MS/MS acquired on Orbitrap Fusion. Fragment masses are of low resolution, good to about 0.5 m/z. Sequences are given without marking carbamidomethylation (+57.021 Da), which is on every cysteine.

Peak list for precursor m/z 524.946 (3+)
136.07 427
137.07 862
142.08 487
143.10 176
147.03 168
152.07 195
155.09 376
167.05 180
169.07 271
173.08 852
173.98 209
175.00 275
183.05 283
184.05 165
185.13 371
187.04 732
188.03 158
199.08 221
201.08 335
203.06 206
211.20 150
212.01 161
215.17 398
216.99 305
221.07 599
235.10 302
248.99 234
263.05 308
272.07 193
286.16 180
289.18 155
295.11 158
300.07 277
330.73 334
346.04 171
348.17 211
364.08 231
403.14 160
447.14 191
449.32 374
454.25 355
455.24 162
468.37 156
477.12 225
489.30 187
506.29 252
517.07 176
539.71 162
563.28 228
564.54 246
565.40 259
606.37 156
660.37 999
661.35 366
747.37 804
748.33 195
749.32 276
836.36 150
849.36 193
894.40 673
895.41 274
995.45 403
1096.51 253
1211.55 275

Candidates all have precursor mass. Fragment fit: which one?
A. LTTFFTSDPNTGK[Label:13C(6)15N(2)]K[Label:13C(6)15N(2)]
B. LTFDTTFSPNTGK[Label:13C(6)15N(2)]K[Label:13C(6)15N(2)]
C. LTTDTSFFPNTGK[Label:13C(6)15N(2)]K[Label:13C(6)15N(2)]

Option B.

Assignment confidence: 0.99
Ions assigned: [(137.07, "y1-H2O+"), (155.09, "y1+"), (187.04, "a2+"), (215.17, "b2+"), (330.73, "y6++"), (348.17, "y3+"), (449.32, "y4+"), (477.12, "b4+"), (489.30, "y9-H2O++"), (539.71, "y10-H2O++"), (563.28, "y5+"), (606.37, "y11++"), (660.37, "y6+"), (661.35, "y6+ isotope"), (747.37, "y7+"), (748.33, "y7+ isotope"), (894.40, "y8+"), (995.45, "y9+"), (1096.51, "y10+"), (1211.55, "y11+")]